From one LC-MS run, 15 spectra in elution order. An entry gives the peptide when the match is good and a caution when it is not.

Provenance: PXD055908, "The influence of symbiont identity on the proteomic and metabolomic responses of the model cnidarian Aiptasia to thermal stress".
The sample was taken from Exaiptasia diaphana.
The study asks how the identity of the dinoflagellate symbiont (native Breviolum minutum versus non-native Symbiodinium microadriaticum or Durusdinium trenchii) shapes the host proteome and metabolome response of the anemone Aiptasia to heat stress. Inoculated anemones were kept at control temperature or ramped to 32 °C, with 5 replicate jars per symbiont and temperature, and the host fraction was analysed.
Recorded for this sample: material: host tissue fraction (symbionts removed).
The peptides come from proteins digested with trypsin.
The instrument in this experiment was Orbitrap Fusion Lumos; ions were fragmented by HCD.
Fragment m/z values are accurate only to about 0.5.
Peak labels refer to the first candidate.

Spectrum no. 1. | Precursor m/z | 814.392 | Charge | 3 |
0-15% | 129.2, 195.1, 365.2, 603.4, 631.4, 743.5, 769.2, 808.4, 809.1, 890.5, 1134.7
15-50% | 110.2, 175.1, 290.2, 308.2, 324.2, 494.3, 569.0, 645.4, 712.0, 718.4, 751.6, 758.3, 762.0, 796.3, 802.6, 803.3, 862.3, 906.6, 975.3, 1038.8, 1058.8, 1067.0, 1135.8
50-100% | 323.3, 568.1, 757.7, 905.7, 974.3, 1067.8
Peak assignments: y1 at 175.1; y5 at 645.4; y5^2+ at 323.3; y10 at 1134.7; y10^2+ at 568.1; y14^2+ at 769.2; y16^2+ at 862.3; y17^2+ at 905.7; y18^2+ at 974.3; y19^2+ at 1038.8; y20^2+ at 1067.0; y20^3+ at 712.0; y21^2+ at 1135.8; y21^3+ at 757.7; b3 at 308.2; b4 at 365.2; b5 at 494.3; b6 at 631.4; y6-NH3 at 743.5; y7-NH3 at 890.5; b3-H2O at 290.2; b7 or y13^2+ at 718.4; p-H2O^3+ at 808.4; H immonium at 110.2
Possible identities:
1. GIHGEHSVSTGEDAGVFDISNRR isolated at M+1 (0.90)
Mods: none; Calculated monoisotopic mass: 2439.1527 Da; Intensity explained: 65%; Order taken from the database: G1-I2, V8-S9, T10-D13, A14-D18, I19-R22

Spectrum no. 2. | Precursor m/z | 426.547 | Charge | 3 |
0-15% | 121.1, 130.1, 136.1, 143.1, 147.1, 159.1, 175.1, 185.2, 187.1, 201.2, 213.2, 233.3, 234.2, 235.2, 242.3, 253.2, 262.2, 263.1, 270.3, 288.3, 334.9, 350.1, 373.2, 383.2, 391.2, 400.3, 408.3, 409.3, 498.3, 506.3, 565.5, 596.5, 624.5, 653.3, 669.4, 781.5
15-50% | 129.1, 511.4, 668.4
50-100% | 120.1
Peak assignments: y1 at 175.1; y3 at 498.3; y5 at 668.4; y5^2+ at 334.9; y6 at 781.5; b2 at 235.2; b3 at 350.1; F immonium at 120.1; y5 iso1 at 669.4
Possible identities:
1. FSDFLGLH[Carbamidomethyl]ER (0.65)
2. FSDFLGLHE[Carbamidomethyl]R (0.05)
Localization is not certain.

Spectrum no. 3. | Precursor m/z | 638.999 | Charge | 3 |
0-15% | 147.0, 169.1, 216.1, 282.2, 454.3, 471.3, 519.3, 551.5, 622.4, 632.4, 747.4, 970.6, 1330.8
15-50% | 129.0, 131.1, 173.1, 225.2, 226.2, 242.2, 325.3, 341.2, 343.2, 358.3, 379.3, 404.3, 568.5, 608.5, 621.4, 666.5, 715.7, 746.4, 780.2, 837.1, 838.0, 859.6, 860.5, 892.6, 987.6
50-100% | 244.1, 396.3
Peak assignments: y1 at 147.0; y3 at 404.3; y4 at 519.3; y5 at 632.4; y6 at 746.4; y7 at 859.6; y8 at 987.6; y10^2+ at 608.5; y11 at 1330.8; y12^2+ at 715.7; y13^2+ at 780.2; y14^2+ at 837.1; b2 at 242.2; y1-H2O at 129.0; y8-NH3 at 970.6; b2-NH3 at 225.2; y6 iso1 at 747.4; y7 iso1 at 860.5
Possible identities:
1. LQNEVDDLQLNLDKEK isolated at M+1 (0.99)
Mods: none; Calculated monoisotopic mass: 1912.9742 Da; Intensity explained: 40%; Protein match: Uncharacterized protein (A0A913XA20); Taxon: Exaiptasia diaphana; Order taken from the database: L1-Q2, D7-L8, K14-E15

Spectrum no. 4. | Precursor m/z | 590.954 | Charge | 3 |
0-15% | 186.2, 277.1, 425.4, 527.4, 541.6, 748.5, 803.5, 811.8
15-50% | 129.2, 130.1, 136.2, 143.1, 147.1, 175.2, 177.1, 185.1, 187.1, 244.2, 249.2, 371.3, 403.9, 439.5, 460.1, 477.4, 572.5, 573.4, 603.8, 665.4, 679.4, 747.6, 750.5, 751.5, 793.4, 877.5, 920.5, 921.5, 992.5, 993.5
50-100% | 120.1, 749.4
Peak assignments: y1 at 175.2; y6 at 749.4; y7 at 877.5; y7^2+ at 439.5; y8 at 992.5; y13^2+ at 747.6; y14^2+ at 811.8; b2 at 277.1; b6 at 665.4; a2 at 249.2; y10^2+ or b11^2+ at 603.8; F immonium at 120.1; y6 iso1 at 750.5; y8 iso1 at 993.5
Possible identities:
1. FEDATTLDKPSWGFR isolated at M+1 (0.99)
Mods: none; Calculated monoisotopic mass: 1768.8420 Da; Intensity explained: 46%; Order taken from the database: D3-T6, P10-F14

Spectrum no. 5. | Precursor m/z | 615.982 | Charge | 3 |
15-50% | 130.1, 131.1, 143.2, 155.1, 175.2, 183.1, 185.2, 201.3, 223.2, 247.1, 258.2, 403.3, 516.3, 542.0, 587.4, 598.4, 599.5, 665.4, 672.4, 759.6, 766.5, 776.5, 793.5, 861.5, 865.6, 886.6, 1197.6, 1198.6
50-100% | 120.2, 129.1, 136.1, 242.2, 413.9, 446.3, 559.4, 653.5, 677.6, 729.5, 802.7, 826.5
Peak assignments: y1 at 175.2; y3 at 403.3; y4 at 516.3; y5 at 653.5; y6 at 766.5; y7 at 865.6; y9^2+ at 542.0; y10 at 1197.6; y10^2+ at 599.5; y12^2+ at 677.6; y14^2+ at 802.7; b2 at 242.2; b12^2+ at 665.4; Y immonium at 136.1
Possible identities:
1. LQSYGVDGC[Carbamidomethyl]VIHLVER isolated at M+1 (0.99)
Mods: carbamidomethylation on C9; Calculated monoisotopic mass: 1843.9251 Da; Intensity explained: 35%; Protein match: Large proline-rich protein BAG6 (A0A913XW00); Taxon: Exaiptasia diaphana; Order taken from the database: L1-Q2, S3-Y4, G5-V6, G8-C9, V14-E15

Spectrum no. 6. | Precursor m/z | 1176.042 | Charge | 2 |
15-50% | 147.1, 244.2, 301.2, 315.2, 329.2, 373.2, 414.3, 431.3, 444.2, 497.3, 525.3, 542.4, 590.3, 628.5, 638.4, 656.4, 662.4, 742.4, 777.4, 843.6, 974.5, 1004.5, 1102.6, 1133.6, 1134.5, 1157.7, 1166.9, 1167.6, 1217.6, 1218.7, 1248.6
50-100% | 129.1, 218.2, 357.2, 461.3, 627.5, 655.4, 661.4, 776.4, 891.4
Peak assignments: y1 at 147.1; y2 at 218.2; y4 at 461.3; y5 at 590.3; y6 at 661.4; y7 at 776.4; y8 at 891.4; y9 at 1004.5; y10 at 1133.6; y11 at 1248.6; b3 at 357.2; b4 at 414.3; b5 at 542.4; b6 at 655.4; b7 at 742.4; b8 at 843.6; b9 at 974.5; b10 at 1102.6; b11 at 1217.6; y1-H2O at 129.1; y4-NH3 at 444.2; b5-NH3 at 525.3; b6-NH3 at 638.4; a3 at 329.2; a6 at 627.5; p-H2O^2+ at 1166.9; b6 iso1 at 656.4; y6 iso1 at 662.4; y7 iso1 at 777.4; y10 iso1 at 1134.5; b11 iso1 at 1218.7
Possible identities:
1. KLDGQISTMQDELDDAENEAK isolated at M+1 (0.99)
Mods: none; Calculated monoisotopic mass: 2349.0642 Da; Intensity explained: 86%; Order taken from the database: K1-D3, N18-E19

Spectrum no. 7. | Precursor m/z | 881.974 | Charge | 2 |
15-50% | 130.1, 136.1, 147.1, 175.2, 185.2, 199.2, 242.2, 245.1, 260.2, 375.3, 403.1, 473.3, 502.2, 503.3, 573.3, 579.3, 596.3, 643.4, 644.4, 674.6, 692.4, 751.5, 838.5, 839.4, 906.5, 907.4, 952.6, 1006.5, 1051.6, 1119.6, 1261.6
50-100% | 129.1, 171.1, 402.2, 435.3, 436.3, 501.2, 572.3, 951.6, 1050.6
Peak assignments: y1 at 147.1; y2 at 260.2; y3 at 375.3; y7 at 751.5; y8 at 838.5; y9 at 951.6; y10 at 1050.6; b2 at 199.2; y1-H2O at 129.1; y2-H2O at 242.2; b6-NH3 at 596.3; b9-H2O at 906.5; a2 at 171.1; Y immonium at 136.1; y8 iso1 at 839.4; y9 iso1 at 952.6; y10 iso1 at 1051.6
Possible identities:
1. VVENGNVVLSGGYVDLK isolated at M+1 (0.99)
Mods: none; Calculated monoisotopic mass: 1760.9309 Da; Intensity explained: 40%; Protein match: Peroxisomal multifunctional enzyme type 2 (A0A913Y5X7); Taxon: Exaiptasia diaphana; Order taken from the database: E3-V7, G11-V14

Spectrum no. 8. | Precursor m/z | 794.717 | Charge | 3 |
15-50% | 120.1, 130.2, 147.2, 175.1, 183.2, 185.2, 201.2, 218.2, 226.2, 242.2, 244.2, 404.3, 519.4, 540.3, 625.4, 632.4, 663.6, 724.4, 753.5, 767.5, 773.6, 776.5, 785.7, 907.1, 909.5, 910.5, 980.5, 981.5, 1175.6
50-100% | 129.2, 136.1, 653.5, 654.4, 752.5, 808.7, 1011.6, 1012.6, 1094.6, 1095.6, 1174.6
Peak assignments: y1 at 147.2; y2 at 218.2; y4 at 404.3; y5 at 519.4; y6 at 632.4; y8 at 909.5; y9 at 980.5; y10 at 1094.6; b5 at 540.3; b6 at 653.5; b7 at 752.5; b10 at 1011.6; b11 at 1174.6; y1-H2O at 129.2; b15-NH3^2+ at 785.7; Y immonium at 136.1; b7 iso1 at 753.5; y8 iso1 at 910.5; b10 iso1 at 1012.6; y10 iso1 at 1095.6; b11 iso1 at 1175.6
Possible identities:
1. GRDPNIVGSDYINANYLDGEAK isolated at M+1 (0.99)
Mods: none; Calculated monoisotopic mass: 2380.1295 Da; Intensity explained: 61%; Protein match: protein-tyrosine-phosphatase (A0A913X3Y5); Taxon: Exaiptasia diaphana; Order taken from the database: G1-N5, G8-D10, N15-Y16, G19-E20

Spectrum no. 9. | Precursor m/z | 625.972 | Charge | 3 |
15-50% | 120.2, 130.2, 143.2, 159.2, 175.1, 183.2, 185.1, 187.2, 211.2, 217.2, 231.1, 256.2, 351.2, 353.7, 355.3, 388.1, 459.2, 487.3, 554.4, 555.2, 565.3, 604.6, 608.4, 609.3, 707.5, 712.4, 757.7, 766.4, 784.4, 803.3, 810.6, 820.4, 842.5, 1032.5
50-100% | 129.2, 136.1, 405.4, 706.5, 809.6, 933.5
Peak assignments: y3 at 351.2; y5 at 565.3; y6 at 712.4; y7 at 809.6; y7^2+ at 405.4; y13^2+ at 757.7; b12^2+ at 706.5; y1-H2O at 129.2; y2-NH3 at 187.2; b7-H2O at 784.4; F immonium at 120.2; Y immonium at 136.1; y7 iso1 at 810.6
Possible identities:
1. EAC[Carbamidomethyl]KPESYTPFTLFGK isolated at M+1 (0.90)
Mods: carbamidomethylation on C3; Calculated monoisotopic mass: 1873.8920 Da; Intensity explained: 43%; Protein match: Neurexin-4 (A0A913WRN9); Taxon: Exaiptasia diaphana; Order taken from the database: E1-C3, K4-T9, F14-K16

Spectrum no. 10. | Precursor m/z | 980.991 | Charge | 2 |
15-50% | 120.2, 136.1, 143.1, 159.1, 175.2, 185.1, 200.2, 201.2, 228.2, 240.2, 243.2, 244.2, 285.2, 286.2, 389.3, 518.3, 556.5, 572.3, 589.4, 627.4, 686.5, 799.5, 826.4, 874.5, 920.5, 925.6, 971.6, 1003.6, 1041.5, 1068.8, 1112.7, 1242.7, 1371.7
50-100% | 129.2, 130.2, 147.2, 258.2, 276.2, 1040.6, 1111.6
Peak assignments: y1 at 147.2; y2 at 276.2; y3 at 389.3; y4 at 518.3; y5 at 589.4; y8 at 920.5; b5 at 627.4; b7 at 826.4; b8 at 925.6; b9 at 1040.6; b10 at 1111.6; b10^2+ at 556.5; b11 at 1242.7; b12 at 1371.7; b12^2+ at 686.5; y1-H2O at 129.2; a2 at 228.2; p-H2O^2+ at 971.6; b9 iso1 at 1041.5; b10 iso1 at 1112.7
Possible identities:
1. VRELEAQVDAMEAELEK isolated at M+1 (0.99)
Mods: none; Calculated monoisotopic mass: 1958.9619 Da; Intensity explained: 53%; Protein match: Tropomyosin (A0A913Y901); Taxon: Exaiptasia diaphana; Order taken from the database: V1-E5, A6-Q7

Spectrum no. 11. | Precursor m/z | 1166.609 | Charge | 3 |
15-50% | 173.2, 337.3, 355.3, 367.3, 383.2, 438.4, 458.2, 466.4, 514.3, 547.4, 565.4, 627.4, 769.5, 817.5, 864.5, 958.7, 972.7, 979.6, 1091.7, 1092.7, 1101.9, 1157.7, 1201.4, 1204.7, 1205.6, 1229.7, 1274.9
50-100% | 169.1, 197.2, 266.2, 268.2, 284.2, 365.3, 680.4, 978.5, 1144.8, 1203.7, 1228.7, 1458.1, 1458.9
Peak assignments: y4 at 438.4; y8 at 864.5; y9 at 978.5; y10 at 1091.7; y11 at 1228.7; y22^2+ at 1144.8; y23^2+ at 1201.4; y24^2+ at 1274.9; y28^2+ at 1458.1; y28^3+ at 972.7; b24^2+ at 1203.7; b6-H2O at 565.4; a2 at 173.2; y6 or b7 at 680.4; y9 iso1 at 979.6; y10 iso1 at 1092.7; y11 iso1 at 1229.7
Possible identities:
1. TVPVSVPGIVFLSGGQSEEQASVHLNAINQYAGK isolated at M+1 (0.85)
Mods: none; Calculated monoisotopic mass: 3495.7998 Da; Intensity explained: 41%; Protein match: Fructose-bisphosphate aldolase (A0A913WT73); Taxon: Exaiptasia diaphana; Order taken from the database: T1-V6, P7-V10, S13-V23, A27-Q30, Y31-K34

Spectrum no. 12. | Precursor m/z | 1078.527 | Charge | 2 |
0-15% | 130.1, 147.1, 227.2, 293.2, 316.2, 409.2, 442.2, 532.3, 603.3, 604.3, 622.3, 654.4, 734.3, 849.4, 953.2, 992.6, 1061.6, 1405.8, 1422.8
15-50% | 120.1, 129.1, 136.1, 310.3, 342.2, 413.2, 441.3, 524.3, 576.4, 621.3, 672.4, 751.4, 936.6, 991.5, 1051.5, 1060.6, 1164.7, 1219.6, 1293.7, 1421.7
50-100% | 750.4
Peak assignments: y1 at 147.1; y2 at 310.3; y3 at 409.2; y4 at 524.3; y6 at 750.4; y7 at 849.4; y8 at 936.6; y9 at 1051.5; y10 at 1164.7; y11 at 1293.7; y12 at 1421.7; b6 at 621.3; b7 at 734.3; b9 at 991.5; b11 at 1219.6; b13 at 1405.8; y1-H2O at 129.1; y2-NH3 at 293.2; b5-H2O at 532.3; b6-H2O at 603.3; F immonium at 120.1; Y immonium at 136.1; b6 iso1 at 622.3; y6 iso1 at 751.4; b9 iso1 at 992.6; y12 iso1 at 1422.8
Possible identities:
1. SAFDEAIKELDSVPEDVYK isolated at M+1 (0.99)
Mods: none; Calculated monoisotopic mass: 2154.0368 Da; Intensity explained: 70%; Protein match: 14-3-3 domain-containing protein (A0A913XG32); Taxon: Exaiptasia diaphana; Order taken from the database: S1-A6, P14-E15

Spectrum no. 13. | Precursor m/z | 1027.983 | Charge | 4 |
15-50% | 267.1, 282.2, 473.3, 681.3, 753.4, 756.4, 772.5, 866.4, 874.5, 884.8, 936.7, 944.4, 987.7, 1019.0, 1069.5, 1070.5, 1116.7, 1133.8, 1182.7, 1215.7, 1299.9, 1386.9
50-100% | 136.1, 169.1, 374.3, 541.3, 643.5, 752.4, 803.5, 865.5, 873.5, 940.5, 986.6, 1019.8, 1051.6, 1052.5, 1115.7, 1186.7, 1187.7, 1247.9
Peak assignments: y7 at 803.5; y8 at 940.5; b2 at 267.1; b6 at 681.3; b7 at 752.4; b8 at 865.5; b9 at 936.7; b10 at 1051.6; b12^2+ at 643.5; b28^3+ at 1019.0; y22^2+ or y34^3+ at 1247.9; Y immonium at 136.1; b7 iso1 at 753.4; b8 iso1 at 866.4; b10 iso1 at 1052.5
Possible identities:
1. HETLEAAIADYAETVNDLGEHANM[Oxidation]LIESNHPESETIK isolated at M+1 (0.80)

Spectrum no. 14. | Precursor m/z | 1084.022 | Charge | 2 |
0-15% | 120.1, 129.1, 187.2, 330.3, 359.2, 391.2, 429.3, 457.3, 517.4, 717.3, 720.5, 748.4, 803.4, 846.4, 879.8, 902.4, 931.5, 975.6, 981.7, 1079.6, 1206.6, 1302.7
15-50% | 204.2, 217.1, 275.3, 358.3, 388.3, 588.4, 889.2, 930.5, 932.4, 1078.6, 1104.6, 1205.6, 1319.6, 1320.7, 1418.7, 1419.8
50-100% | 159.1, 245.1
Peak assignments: y2 at 204.2; y3 at 275.3; y4 at 388.3; y5 at 517.4; y6 at 588.4; y7 at 717.3; y8 at 846.4; y9 at 975.6; y10 at 1104.6; y11 at 1205.6; y12 at 1319.6; y13 at 1418.7; y17^2+ at 981.7; b3 at 391.2; b6 at 748.4; y1-H2O at 129.1; b11-H2O at 1302.7; a6 at 720.5; b2-H2O or y2-NH3 at 187.2; F immonium at 120.1; W immonium at 159.1; y11 iso1 at 1206.6; y13 iso1 at 1419.8
Possible identities:
1. GFWPFIVNTEEEEAELAGK isolated at M+1 (0.98)
Mods: none; Calculated monoisotopic mass: 2165.0317 Da; Intensity explained: 57%; Protein match: C2 domain-containing protein (A0A913XBU8); Taxon: Exaiptasia diaphana; Order taken from the database: G1-F2, P4-I6, G18-K19

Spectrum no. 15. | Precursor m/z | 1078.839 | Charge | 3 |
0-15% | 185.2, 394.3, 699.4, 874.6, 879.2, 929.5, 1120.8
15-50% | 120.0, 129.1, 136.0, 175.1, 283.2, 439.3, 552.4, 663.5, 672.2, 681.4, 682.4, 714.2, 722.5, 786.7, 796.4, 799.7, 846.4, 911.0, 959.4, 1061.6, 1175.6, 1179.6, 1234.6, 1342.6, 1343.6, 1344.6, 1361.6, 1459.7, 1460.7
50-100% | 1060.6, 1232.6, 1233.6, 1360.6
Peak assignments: y1 at 175.1; y3 at 439.3; y4 at 552.4; y5 at 681.4; y6 at 796.4; y7 at 959.4; y8 at 1060.6; y9 at 1175.6; y10 at 1232.6; y11 at 1360.6; y12 at 1459.7; b7 at 846.4; b10 at 1179.6; b11 at 1342.6; y11-NH3 at 1343.6; b6-H2O at 699.4; b15-H2O^2+ at 879.2; F immonium at 120.0; Y immonium at 136.0; y5 iso1 at 682.4; y8 iso1 at 1061.6; y10 iso1 at 1233.6; y11-NH3 iso1 at 1344.6; y11 iso1 at 1361.6; y12 iso1 at 1460.7
Possible identities:
1. AM[Oxidation]KLEQEFGEYFTALVQGDTYDEIYTR isolated at M+1 (0.99)
Mods: oxidation on M2; Calculated monoisotopic mass: 3232.4911 Da; Intensity explained: 74%; Order taken from the database: A1-E7, F8-E10, F12-L15, Y25-T26